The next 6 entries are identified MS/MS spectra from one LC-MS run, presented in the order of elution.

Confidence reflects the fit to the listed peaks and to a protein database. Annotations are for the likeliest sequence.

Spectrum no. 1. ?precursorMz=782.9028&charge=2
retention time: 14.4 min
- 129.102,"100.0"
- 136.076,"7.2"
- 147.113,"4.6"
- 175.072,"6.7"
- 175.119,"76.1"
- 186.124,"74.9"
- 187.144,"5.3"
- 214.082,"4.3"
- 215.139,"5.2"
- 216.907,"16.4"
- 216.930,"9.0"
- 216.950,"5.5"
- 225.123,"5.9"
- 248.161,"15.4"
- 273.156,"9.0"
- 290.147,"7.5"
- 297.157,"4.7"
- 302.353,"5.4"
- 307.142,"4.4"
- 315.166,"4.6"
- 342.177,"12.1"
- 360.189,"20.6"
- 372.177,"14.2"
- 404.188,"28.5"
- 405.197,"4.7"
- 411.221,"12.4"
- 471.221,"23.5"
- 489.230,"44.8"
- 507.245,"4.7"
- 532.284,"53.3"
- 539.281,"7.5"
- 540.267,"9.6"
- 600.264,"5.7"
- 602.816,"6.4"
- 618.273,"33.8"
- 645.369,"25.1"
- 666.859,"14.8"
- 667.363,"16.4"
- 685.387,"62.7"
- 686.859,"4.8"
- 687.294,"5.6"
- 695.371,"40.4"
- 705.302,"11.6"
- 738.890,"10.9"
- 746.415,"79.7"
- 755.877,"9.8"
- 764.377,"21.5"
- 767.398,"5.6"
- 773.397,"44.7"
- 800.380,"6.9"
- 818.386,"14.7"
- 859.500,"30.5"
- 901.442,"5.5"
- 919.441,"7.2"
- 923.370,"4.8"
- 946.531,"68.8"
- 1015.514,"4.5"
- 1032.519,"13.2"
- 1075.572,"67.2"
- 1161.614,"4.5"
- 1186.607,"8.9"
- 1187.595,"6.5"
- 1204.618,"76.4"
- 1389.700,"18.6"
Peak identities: 175.119 is y1 +R, 290.147 is y2 +D, 404.188 is y3 +N, 532.284 is y4 +K, 645.369 is y5 +I, 746.415 is y6 +T, 859.500 is y7 +I, 946.531 is y8 +S, 1075.572 is y9 +E, 1204.618 is y10 +E, 602.816 is y10++, 666.859 is y11++ +K, 695.371 is y12++ +G, 738.890 is y13++ +S, 175.072 is b2 +SS, 360.189 is b4 +GK, 489.230 is b5 +E, 618.273 is b6 +E, 705.302 is b7 +S, 818.386 is b8 +I, 919.441 is b9 +T, 1032.519 is b10 +I, 1186.607 is y10-H2O, 1187.595 is y10-NH3, 686.859 is y12-NH3++, 214.082 is b3-H2O, 342.177 is b4-H2O, 471.221 is b5-H2O, 600.264 is b6-H2O, 687.294 is b7-H2O, 800.380 is b8-H2O, 773.397 is precursor-H2O++, 186.124 is int GK, 187.144 is int IT-CO, 215.139 is int IT, 273.156 is int SGK, 297.157 is int GKE-H2O, 315.166 is int GKE, 667.363 is y11++ iso1
Peptide matches:
* SSGKEESITIKNDR isolated at M+1 | very strong, 99%
Calculated monoisotopic mass: 1562.7900 Da | Matched intensity: 73%

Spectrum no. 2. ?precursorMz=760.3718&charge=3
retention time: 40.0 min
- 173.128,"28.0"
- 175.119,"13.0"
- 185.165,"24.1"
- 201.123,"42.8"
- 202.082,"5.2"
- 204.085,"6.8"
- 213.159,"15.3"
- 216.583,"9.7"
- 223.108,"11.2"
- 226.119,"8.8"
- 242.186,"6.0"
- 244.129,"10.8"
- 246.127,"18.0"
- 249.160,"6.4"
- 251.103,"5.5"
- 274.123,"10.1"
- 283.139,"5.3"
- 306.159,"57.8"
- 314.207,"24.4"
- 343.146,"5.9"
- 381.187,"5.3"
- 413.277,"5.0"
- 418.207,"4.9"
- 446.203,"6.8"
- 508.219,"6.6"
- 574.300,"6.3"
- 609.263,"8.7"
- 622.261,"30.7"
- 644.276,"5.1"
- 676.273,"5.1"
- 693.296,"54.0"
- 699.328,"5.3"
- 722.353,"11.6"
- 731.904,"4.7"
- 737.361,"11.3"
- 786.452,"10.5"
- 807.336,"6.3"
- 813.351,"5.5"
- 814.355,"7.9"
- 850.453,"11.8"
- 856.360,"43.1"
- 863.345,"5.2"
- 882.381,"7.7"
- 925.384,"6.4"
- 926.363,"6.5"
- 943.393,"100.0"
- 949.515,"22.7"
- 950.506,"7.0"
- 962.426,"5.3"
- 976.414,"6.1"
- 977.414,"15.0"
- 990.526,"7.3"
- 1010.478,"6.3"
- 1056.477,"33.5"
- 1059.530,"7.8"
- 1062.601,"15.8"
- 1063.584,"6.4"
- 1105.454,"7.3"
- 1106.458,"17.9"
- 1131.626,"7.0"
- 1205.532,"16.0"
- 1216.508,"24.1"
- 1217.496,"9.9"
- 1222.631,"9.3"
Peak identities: 175.119 is y1 +R, 306.159 is y2 +M, 508.219 is y4 +SD, 622.261 is y5 +N, 693.296 is y6 +A, 856.360 is y7 +Y, 943.393 is y8 +S, 1056.477 is y9 +I, 1216.508 is y10 +C(cam), 213.159 is b2 +VL, 786.452 is b7, 949.515 is b8 +Y, 1062.601 is b9 +I, 1222.631 is b10 +C(cam), 676.273 is y6-NH3, 925.384 is y8-H2O, 926.363 is y8-NH3, 185.165 is a2, 173.128 is int IS-CO, 201.123 is int IS, 202.082 is int NS, 223.108 is int SY-CO, 226.119 is int PQ, 242.186 is int LK, 246.127 is int IC(cam)-CO, 251.103 is int SY, 274.123 is int IC(cam), 283.139 is int PQG, 446.203 is int PQGY, 609.263 is int PQGYY, 722.353 is int PQGYYI
Peptide matches:
* VLKPQGYYIC(cam)ISYANSDMR isolated at M+1 | very strong, 99%
Calculated monoisotopic mass: 2277.0922 Da | Matched intensity: 70%

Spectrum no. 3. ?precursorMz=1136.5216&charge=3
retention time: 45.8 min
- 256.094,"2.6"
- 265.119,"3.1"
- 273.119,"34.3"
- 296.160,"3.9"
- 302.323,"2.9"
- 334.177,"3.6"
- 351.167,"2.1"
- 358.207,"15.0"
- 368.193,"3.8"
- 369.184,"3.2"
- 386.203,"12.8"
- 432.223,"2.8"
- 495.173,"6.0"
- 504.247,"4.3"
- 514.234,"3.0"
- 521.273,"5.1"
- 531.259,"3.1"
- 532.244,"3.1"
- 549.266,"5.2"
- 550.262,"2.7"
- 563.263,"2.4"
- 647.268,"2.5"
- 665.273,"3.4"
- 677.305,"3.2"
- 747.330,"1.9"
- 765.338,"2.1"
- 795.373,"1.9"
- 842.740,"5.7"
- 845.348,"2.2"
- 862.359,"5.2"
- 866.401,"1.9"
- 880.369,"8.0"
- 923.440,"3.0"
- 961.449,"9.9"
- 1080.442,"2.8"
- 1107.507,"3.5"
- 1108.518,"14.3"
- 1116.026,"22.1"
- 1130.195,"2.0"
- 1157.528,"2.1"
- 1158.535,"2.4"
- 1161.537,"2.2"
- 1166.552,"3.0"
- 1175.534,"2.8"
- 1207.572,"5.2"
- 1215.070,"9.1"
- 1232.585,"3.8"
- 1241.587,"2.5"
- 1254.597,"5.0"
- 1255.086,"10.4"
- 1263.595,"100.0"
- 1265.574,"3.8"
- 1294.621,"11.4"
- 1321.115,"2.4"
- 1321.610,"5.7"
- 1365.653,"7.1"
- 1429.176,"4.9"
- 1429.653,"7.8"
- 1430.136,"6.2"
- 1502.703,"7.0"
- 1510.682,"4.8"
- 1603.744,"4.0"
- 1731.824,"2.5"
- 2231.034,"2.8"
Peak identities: 432.223 is y4, 563.263 is y5 +M, 677.305 is y6 +N, 961.449 is y9 +GNL, 1108.518 is y10 +F, 1207.572 is y11 +V, 1294.621 is y12 +S, 1365.653 is y13 +A, 1502.703 is y14 +H, 1603.744 is y15 +T, 1731.824 is y16 +Q, 866.401 is y16++, 2231.034 is y20, 1116.026 is y20++, 1166.552 is y21++ +T, 1215.070 is y22++ +P, 1263.595 is y23++ +P, 1321.115 is y24++ +D, 1429.176 is y26++ +TD, 1510.682 is y27++ +Y, 273.119 is b3 +SQG, 386.203 is b4 +L, 549.266 is b5 +Y, 765.338 is b7 +TD, 880.369 is b8 +D, 1175.534 is b11 +PPT, 1107.507 is y20-NH3++, 1254.597 is y23-H2O++, 1255.086 is y23-NH3++, 256.094 is b3-NH3, 368.193 is b4-H2O, 531.259 is b5-H2O, 532.244 is b5-NH3, 747.330 is b7-H2O, 862.359 is b8-H2O, 1157.528 is b11-H2O, 358.207 is a4, 521.273 is a5, 1130.195 is precursor-NH3+++, 265.119 is int YT, 296.160 is int PPT, 334.177 is int GLY, 495.173 is int YTDD, 1158.535 is b11-H2O iso1, 1321.610 is y24++ iso1
Peptide matches:
* SQGLYTDDPPTPC(cam)ELQTHASVFGNLNMAEGR isolated at M+2 | very strong, 99%
Calculated monoisotopic mass: 3404.5402 Da | Matched intensity: 85%

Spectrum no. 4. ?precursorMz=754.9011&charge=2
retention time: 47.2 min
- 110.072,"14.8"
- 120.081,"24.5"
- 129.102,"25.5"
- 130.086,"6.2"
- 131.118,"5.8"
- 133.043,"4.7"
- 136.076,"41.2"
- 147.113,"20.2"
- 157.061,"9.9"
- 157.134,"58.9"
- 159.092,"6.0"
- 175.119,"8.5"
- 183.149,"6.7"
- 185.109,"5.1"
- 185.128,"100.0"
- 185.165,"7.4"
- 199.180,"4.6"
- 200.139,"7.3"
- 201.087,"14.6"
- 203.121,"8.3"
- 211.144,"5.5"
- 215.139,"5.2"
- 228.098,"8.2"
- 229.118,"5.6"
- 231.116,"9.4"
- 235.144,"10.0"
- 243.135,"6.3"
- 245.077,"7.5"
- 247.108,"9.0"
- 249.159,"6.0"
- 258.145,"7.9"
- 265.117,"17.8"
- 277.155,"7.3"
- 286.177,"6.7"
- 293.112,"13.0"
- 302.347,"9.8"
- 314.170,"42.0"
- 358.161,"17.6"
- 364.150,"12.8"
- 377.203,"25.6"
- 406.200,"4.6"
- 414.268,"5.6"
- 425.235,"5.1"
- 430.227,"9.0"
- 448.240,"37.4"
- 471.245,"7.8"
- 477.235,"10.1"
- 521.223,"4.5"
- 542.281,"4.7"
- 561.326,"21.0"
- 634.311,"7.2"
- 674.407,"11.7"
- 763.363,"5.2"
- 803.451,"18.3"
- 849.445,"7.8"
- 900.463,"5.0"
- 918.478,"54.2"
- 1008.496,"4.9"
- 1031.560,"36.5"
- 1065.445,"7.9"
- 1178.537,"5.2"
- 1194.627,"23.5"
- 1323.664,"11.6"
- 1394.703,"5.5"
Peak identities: 147.113 is y1 +K, 377.203 is y3 +TE, 448.240 is y4 +A, 561.326 is y5 +I, 674.407 is y6 +L, 803.451 is y7 +E, 918.478 is y8 +D, 1031.560 is y9 +L, 1194.627 is y10 +Y, 1323.664 is y11 +E, 1394.703 is y12 +A, 185.128 is b2 +LA, 314.170 is b3 +E, 477.235 is b4 +Y, 129.102 is y1-H2O, 130.086 is y1-NH3, 258.145 is y2-H2O, 430.227 is y4-H2O, 900.463 is y8-H2O, 157.134 is a2, 286.177 is a3, 201.087 is int AE, 215.139 is int EL-CO, 229.118 is int LD, 243.135 is int EL, 245.077 is int DE, 249.159 is int YL-CO, 265.117 is int EY-CO, 277.155 is int YL, 293.112 is int EY, 358.161 is int LDE, 364.150 is int AEY, 406.200 is int EYL, 471.245 is int LDEL, 521.223 is int EYLD, 136.076 is immonium Y
Peptide matches:
* LAEYLDELIATEK isolated at M+1 | very strong, 99%
Calculated monoisotopic mass: 1506.7817 Da | Matched intensity: 76%

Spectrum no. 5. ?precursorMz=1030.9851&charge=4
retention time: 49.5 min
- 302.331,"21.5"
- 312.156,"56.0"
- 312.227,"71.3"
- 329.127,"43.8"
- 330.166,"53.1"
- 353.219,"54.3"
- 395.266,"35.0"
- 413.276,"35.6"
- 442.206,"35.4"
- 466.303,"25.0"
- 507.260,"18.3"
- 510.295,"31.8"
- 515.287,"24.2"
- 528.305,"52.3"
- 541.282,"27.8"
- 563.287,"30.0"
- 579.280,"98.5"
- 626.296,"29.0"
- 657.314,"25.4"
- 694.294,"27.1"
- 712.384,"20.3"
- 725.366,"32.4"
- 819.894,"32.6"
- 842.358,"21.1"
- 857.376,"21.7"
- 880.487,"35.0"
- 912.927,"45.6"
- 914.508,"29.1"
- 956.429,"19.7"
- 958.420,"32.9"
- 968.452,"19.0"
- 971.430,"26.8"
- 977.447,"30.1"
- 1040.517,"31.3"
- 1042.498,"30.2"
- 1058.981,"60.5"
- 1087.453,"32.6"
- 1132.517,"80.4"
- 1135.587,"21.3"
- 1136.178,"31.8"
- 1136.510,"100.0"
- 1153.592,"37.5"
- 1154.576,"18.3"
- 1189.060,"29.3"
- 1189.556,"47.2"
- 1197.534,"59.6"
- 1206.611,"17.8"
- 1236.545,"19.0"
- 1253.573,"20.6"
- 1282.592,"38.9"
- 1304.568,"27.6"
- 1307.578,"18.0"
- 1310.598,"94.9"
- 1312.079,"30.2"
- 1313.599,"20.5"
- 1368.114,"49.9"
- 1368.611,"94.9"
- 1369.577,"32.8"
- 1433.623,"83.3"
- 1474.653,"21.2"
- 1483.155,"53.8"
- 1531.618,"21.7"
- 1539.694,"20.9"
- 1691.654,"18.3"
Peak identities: 1042.498 is y8, 1313.599 is y10 +RD, 657.314 is y10++, 819.894 is y13++ +PID, 912.927 is y15++ +GE, 977.447 is y16++ +E, 1058.981 is y17++ +Y, 1132.517 is y18++ +F, 1189.060 is y19++ +I, 1253.573 is y20++ +E, 1310.598 is y22++ +GG, 1368.114 is y23++ +D, 1433.623 is y24++ +M, 1483.155 is y25++ +V, 1539.694 is y26++ +I, 1136.178 is y29+++ +PAC(cam), 1197.534 is y31+++ +PS, 312.227 is b3 +VVL, 413.276 is b4 +T, 528.305 is b5 +D, 712.384 is b7 +PS, 880.487 is b9 +PA, 1040.517 is b10 +C(cam), 1153.592 is b11 +I, 968.452 is y16-H2O++, 1474.653 is y25-NH3++, 395.266 is b4-H2O, 510.295 is b5-H2O, 1135.587 is b11-H2O, 312.156 is int LTD-H2O, 329.127 is int PAC(cam), 330.166 is int LTD, 541.282 is int PAC(cam)IV, 626.296 is int PSPAC(cam)I, 1136.510 is y29+++ iso1, 1189.556 is y19++ iso1, 1368.611 is y23++ iso1
Peptide matches:
* VVLTDPSPAC(cam)IVMDGGEIFYEGEPIDRDEHERENTK isolated at M+3 | very strong, 99%
Calculated monoisotopic mass: 4116.9045 Da | Matched intensity: 67%

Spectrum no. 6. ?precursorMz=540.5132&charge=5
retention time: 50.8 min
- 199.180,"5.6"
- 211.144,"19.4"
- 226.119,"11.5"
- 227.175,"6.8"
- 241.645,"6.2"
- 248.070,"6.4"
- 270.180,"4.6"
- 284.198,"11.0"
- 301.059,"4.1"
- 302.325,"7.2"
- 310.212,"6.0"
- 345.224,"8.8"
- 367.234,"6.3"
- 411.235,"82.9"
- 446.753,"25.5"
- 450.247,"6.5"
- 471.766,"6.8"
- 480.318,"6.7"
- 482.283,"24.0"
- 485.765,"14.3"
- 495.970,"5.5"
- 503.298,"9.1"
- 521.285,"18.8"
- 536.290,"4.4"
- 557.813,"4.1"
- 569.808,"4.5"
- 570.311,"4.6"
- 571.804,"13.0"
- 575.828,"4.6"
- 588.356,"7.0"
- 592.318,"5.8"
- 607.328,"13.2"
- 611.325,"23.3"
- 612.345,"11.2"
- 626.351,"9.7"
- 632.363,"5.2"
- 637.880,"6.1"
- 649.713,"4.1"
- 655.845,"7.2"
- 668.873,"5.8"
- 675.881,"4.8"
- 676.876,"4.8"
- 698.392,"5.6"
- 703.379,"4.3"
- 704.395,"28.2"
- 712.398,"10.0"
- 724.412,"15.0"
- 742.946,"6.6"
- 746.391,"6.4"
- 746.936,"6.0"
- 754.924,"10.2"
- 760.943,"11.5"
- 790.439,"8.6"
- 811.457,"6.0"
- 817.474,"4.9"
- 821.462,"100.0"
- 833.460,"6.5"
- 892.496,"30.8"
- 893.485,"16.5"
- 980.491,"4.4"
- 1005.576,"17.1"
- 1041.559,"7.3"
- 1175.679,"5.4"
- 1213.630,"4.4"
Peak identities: 345.224 is y3 +GLR, 482.283 is y4 +H, 241.645 is y4++, 611.325 is y5 +E, 724.412 is y6 +L, 821.462 is y7 +P, 411.235 is y7++, 892.496 is y8 +A, 446.753 is y8++, 1005.576 is y9 +L, 503.298 is y9++, 1175.679 is y11 +GL, 588.356 is y11++, 637.880 is y12++ +V, 742.946 is y14++ +PI, 571.804 is b12++, 1213.630 is b13 +A, 607.328 is b13++, 655.845 is b14++ +P, 712.398 is b15++ +I, 790.439 is b17++ +VG, 626.351 is b20+++ +LLA, 226.119 is b3-H2O, 746.391 is b8-H2O, 703.379 is b15-H2O++, 199.180 is int LL-CO, 211.144 is int PI, 227.175 is int LL, 270.180 is int IVG, 284.198 is int GLL, 310.212 is int PIV, 367.234 is int PIVG, 450.247 is int ALQH, 480.318 is int PIVGL
Peptide matches:
* ATALQHAALAGHAPIVGLLAPLEHGLR isolated at M+1 | very strong, 99%
Calculated monoisotopic mass: 2696.5238 Da | Matched intensity: 69%

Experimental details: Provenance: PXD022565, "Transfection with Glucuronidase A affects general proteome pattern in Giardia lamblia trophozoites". Sample species: Giardia duodenalis assemblage B. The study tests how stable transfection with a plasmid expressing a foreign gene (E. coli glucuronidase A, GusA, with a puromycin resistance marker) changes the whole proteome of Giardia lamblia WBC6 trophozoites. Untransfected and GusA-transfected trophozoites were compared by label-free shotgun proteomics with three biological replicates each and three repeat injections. Conditions of this sample: strain: WBC6; material: trophozoites; genotype: wild type (untransfected); medium: modified TYI-S-33. Digested with trypsin. MS instrument: Q Exactive HF | fragmentation: HCD.